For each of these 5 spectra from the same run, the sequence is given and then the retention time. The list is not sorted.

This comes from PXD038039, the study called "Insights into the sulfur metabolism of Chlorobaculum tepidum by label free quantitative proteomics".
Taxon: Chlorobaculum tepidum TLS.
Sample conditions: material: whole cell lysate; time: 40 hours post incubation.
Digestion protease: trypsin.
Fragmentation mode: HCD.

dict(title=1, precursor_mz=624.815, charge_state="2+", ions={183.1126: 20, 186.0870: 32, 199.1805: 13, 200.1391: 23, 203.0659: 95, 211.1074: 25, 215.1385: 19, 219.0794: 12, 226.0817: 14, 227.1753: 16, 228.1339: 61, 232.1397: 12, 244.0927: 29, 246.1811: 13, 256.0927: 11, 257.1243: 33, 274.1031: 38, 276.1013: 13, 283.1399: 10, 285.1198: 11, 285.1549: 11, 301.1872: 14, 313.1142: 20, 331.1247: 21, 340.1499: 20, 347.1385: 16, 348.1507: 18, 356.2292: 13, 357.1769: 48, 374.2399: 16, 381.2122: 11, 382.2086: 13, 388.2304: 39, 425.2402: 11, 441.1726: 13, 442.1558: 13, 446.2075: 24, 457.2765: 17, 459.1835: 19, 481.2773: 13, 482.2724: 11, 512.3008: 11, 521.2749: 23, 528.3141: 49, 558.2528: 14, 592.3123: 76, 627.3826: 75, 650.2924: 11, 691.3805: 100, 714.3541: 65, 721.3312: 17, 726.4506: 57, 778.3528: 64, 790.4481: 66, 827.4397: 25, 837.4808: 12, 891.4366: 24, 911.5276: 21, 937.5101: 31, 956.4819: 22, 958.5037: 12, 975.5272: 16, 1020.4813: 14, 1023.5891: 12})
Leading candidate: SDAGQVVAM[+15.9949]QVK - near certain
Matched peaks:
691.3805 y6
203.0659 b2
592.3123 y5
627.3826 y6-CH4SO
790.4481 y7
726.4506 y7-CH4SO
528.3141 y5-CH4SO
274.1031 b3
257.1243 AGQ internal
244.0927 DAG internal
446.2075 VAM[+15.9949]Q internal
521.2749 y4
331.1247 b4
911.5276 y9-CH4SO
313.1142 b4-H2O
459.1835 b5
457.2765 y4-CH4SO
975.5272 y9
347.1385 AM[+15.9949]Q internal
374.2399 y3
558.2528 b6
441.1726 b5-H2O
442.1558 b5-NH3
356.2292 y3-H2O
246.1811 y2
958.5037 y9-NH3
285.1549 GQV internal
256.0927 b3-H2O
Elution time: 65.1 minutes

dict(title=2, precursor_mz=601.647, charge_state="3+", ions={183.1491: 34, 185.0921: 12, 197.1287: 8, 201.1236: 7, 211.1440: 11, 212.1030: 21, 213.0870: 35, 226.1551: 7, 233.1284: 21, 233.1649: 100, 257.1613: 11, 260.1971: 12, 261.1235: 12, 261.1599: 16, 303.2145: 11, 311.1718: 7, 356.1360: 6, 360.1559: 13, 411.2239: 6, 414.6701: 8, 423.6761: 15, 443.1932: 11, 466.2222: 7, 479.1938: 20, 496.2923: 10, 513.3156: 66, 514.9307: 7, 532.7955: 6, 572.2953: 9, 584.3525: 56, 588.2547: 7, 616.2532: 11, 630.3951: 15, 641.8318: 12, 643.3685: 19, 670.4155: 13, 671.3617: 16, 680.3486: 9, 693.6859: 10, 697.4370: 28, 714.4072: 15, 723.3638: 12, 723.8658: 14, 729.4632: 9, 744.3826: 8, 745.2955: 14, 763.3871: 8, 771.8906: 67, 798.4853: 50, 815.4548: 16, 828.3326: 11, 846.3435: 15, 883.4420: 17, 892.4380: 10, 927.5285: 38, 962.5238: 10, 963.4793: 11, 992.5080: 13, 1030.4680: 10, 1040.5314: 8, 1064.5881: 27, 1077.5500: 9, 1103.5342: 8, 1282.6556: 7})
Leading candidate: FLPYW[+31.9898]HETIAPQIR - very likely
Matched peaks:
233.1649 a2
771.8906 y12(2+)
513.3156 y4
584.3525 y5
798.4853 y7
927.5285 y8
183.1491 LP-CO internal
697.4370 y6
1064.5881 y9
233.1284 PY-CO internal
479.1938 PYW[+31.9898] internal
261.1599 b2
846.3435 PYW[+31.9898]HET internal
745.2955 PYW[+31.9898]HE internal
723.8658 y11(2+) 13C
641.8318 y10(2+)
723.3638 y11(2+)
261.1235 PY internal
616.2532 PYW[+31.9898]H internal
257.1613 y4(2+)
211.1440 LP internal
496.2923 y4-NH3
1282.6556 y10
514.9307 y12(3+)
532.7955 y9(2+)
356.1360 W[+31.9898]H internal
Elution time: 132.0 minutes

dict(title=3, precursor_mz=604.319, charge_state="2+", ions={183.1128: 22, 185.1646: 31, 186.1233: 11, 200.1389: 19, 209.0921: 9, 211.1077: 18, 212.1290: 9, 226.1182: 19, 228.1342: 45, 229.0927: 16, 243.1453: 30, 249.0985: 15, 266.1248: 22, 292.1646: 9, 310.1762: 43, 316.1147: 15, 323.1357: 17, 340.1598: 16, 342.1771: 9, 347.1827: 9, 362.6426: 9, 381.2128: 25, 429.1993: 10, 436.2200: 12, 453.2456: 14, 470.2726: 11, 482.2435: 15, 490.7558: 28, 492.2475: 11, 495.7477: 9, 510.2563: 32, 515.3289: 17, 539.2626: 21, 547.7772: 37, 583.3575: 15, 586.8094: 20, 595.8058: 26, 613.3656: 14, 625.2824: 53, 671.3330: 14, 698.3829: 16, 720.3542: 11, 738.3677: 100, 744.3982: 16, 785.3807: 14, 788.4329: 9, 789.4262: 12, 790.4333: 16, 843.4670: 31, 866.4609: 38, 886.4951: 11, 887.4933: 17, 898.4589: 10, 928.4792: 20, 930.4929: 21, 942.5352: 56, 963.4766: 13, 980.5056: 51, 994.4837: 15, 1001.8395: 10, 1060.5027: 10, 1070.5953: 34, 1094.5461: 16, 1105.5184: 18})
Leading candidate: LNNKIDEAYK - near certain
Matched peaks:
738.3677 y6
625.2824 y5
980.5056 y8
228.1342 b2
310.1762 y2
866.4609 y7
547.7772 y9(2+)
510.2563 y4
243.1453 NK internal
490.7558 y8(2+)
595.8058 p-NH3(2+)
381.2128 y3
539.2626 y9-NH3(2+)
200.1389 a2
211.1077 b2-NH3
229.0927 NN internal
698.3829 b6
1094.5461 y9
316.1147 DEA internal
482.2435 y8-NH3(2+)
583.3575 b5
453.2456 b4-NH3
963.4766 y8-NH3
470.2726 b4
492.2475 y4-H2O
720.3542 y6-H2O
898.4589 b8
429.1993 IDEA internal
292.1646 y2-H2O
342.1771 b3
Elution time: 81.0 minutes

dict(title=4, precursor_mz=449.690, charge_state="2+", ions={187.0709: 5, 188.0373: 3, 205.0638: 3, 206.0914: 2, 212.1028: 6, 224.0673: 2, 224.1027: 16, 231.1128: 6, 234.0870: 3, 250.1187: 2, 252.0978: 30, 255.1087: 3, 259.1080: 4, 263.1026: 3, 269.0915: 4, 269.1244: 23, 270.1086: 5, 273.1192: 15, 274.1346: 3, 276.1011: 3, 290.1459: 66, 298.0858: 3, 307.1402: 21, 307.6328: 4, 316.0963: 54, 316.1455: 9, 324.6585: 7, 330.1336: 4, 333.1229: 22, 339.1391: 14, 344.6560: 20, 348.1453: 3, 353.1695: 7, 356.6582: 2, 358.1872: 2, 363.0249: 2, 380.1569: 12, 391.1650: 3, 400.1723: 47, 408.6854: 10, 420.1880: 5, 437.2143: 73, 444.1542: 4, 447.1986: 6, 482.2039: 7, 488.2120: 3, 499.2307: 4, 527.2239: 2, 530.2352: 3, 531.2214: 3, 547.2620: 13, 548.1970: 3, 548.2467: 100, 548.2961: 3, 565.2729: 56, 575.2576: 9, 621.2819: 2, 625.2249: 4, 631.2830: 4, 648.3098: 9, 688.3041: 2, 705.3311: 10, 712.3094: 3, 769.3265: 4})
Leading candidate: EGM[+15.9949]QFDR - near certain
Matched peaks:
548.2467 y4-NH3
437.2143 y3
290.1459 y2
565.2729 y4
316.0963 b3-H2O
333.1229 GM[+15.9949]Q internal
273.1192 y2-NH3
547.2620 y4-H2O
705.3311 y6-CH4SO
648.3098 y5-CH4SO
324.6585 y5-CH4SO(2+)
187.0709 b2
420.1880 y3-NH3
270.1086 b3-CH4SO
444.1542 b4-H2O
769.3265 y6
205.0638 GM[+15.9949] internal
348.1453 y5-NH3(2+)
276.1011 M[+15.9949]Q internal
274.1346 y4-H2O(2+)
712.3094 y5
263.1026 FD internal
356.6582 y5(2+)
Elution time: 49.2 minutes

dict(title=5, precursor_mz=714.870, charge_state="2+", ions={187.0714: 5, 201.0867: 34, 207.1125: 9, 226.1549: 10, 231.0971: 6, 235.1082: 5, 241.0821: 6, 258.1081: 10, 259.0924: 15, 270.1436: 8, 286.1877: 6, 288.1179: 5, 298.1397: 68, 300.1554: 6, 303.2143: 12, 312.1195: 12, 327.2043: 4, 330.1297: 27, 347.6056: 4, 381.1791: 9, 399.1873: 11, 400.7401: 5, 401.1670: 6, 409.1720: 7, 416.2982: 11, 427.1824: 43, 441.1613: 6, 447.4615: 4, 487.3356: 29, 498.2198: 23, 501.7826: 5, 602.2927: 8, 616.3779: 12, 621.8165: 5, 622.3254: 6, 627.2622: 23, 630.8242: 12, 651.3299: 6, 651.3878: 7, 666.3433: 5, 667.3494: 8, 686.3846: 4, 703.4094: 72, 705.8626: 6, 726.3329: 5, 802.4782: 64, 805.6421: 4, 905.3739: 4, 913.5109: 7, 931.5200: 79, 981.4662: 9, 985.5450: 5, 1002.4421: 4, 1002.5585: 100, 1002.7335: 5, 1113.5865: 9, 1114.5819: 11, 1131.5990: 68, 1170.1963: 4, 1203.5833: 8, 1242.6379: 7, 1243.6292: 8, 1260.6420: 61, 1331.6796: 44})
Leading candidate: PAEEAEVSEALKR - near certain
Matched peaks:
1002.5585 y9
931.5200 y8
703.4094 y6
1131.5990 y10
298.1397 b3
802.4782 y7
1260.6420 y11
1331.6796 y12
427.1824 b4
201.0867 AE internal
487.3356 y4
330.1297 AEE internal
627.2622 b6
498.2198 b5
259.0924 EE internal
616.3779 y5
303.2143 y2
630.8242 y11(2+)
312.1195 AEE-H2O internal
1114.5819 y10-NH3
399.1873 a4
416.2982 y3
1113.5865 y10-H2O
270.1436 a3
409.1720 b4-H2O
1242.6379 y11-H2O
913.5109 y8-H2O
231.0971 EE-CO internal
286.1877 y2-NH3
705.8626 p-H2O(2+)
401.1670 AEEA internal
241.0821 EE-H2O internal
300.1554 AEV internal
501.7826 y9(2+)
288.1179 SEA internal
726.3329 b7
666.3433 y12(2+)
621.8165 y11-H2O(2+)
686.3846 y6-NH3
Elution time: 101.8 minutes